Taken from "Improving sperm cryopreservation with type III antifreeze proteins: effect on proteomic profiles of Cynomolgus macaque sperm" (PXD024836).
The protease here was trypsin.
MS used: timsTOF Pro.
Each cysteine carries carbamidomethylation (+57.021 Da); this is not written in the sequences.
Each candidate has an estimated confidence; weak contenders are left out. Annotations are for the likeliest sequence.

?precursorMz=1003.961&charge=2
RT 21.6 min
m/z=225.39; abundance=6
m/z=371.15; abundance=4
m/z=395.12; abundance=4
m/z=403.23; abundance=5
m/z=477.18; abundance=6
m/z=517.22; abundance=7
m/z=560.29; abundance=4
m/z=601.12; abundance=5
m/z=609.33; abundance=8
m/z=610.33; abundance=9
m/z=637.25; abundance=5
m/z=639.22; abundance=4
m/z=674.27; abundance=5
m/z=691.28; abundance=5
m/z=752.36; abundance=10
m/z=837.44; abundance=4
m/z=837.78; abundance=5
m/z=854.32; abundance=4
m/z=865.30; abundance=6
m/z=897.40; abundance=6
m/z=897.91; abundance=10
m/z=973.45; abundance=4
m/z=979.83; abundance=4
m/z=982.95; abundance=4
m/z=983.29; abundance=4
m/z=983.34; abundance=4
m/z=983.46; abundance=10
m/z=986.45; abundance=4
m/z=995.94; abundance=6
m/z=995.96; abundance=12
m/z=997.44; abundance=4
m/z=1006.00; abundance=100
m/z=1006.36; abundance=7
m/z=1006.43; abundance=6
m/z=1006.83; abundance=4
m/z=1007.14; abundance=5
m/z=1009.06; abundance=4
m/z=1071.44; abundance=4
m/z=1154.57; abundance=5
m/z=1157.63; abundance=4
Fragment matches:
517.22 b5
609.33 y5
674.27 b7-NH3
691.28 b7
837.44 y7
Assignment: DVSQSSSYSQTEVKAYGK[Carbamyl] - 0.35
Precursor neutral mass: 2005.907 Da